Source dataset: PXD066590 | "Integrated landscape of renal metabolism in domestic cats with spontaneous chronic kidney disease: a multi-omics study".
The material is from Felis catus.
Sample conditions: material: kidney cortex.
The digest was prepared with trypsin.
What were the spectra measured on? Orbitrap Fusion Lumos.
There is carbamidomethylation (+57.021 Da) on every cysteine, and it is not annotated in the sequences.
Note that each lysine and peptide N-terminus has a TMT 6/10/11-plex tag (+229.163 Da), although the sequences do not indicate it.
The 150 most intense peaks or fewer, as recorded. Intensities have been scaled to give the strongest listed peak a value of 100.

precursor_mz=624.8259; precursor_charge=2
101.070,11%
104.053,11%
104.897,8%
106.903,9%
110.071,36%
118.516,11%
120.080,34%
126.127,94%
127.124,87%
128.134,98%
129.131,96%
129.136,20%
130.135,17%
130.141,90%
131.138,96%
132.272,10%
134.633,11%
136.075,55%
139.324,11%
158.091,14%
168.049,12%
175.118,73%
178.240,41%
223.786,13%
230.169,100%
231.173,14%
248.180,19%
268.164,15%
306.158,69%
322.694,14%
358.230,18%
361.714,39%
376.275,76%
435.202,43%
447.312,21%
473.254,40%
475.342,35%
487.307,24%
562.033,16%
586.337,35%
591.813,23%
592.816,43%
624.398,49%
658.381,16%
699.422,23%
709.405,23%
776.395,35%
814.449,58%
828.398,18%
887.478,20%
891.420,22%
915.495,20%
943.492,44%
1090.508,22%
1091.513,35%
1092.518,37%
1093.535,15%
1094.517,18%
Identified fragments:
ion	m/z
imm(Q)	101.07
imm(M)	104.05
tag reporter	126.13
tag reporter	127.12
tag reporter	128.13
tag reporter	129.13
tag reporter	129.14
tag reporter	130.14
tag reporter	130.14
tag reporter	131.14
y1-NH3+	158.09
y1+	175.12
intact tag	230.17
intact tag 13C	231.17
y2+	306.16
b1+	358.23
y3+	435.20
b2+	473.25
b3+	586.34
b4+	699.42
y6+	776.40
b5+	814.45
y7+	891.42
a6+	915.50
b6+	943.49
Rank 1: QDILDEMR (99%)
Modified residues: only the fixed ones; Molecular formula: C49[13C]4H90N13[15N]O18S; Share of listed intensity explained: 60%; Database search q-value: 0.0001; Protein match: WH1 domain-containing protein (SCAF4, A0ABI7WMP5); Protein positions: 1071-1078; Species: Felis catus; Observed mass: 1247.637 Da; Stretches of unproven order: none